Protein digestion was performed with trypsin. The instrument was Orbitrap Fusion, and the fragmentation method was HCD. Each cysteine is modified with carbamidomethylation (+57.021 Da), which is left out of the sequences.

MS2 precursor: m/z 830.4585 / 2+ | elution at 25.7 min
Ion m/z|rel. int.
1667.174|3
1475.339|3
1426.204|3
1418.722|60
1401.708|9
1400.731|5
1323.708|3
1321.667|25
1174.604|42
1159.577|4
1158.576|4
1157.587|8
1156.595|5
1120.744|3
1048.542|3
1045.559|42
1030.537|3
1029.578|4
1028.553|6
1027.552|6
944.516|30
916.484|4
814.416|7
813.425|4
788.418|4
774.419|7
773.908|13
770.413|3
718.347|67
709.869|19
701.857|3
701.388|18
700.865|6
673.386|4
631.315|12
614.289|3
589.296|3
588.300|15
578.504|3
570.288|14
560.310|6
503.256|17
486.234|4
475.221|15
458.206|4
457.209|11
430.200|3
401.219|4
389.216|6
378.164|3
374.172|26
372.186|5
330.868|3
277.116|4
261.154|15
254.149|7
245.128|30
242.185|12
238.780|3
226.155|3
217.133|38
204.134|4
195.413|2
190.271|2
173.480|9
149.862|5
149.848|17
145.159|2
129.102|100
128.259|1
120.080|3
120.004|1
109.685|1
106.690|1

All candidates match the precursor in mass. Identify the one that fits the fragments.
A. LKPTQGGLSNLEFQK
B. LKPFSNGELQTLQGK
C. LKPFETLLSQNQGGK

Answer C: LKPFETLLSQNQGGK. The matched b and y ions number 5 for A, 7 for B and 14 for C.

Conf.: high, 99%
Interpreted peaks: 120.080 immonium F | 129.102 y(1)-H2O | 204.134 y(2) | 217.133 int. PF-CO | 226.155 int. KP | 242.185 b(2) | 245.128 int. PF | 261.154 y(3) | 277.116 int. FE | 372.186 y(4)-NH3 | 374.172 int. PFE | 378.164 int. FET | 389.216 y(4) | 475.221 int. PFET | 486.234 y(5)-NH3 | 503.256 y(5) | 588.300 int. PFETL | 614.289 y(6)-NH3 | 631.315 y(6) | 700.865 y(13)-H2O++ | 701.388 int. PFETLL | 709.869 y(13)++ | 718.347 y(7) | 773.908 y(14)++ | 813.425 y(8)-H2O | 814.416 y(8)-NH3 | 944.516 y(9) | 1027.552 y(10)-H2O | 1028.553 y(10)-H2O iso1 | 1045.559 y(10) | 1156.595 y(11)-H2O | 1157.587 y(11)-NH3 | 1174.604 y(11) | 1321.667 y(12) | 1400.731 y(13)-H2O | 1401.708 y(13)-NH3 | 1418.722 y(13)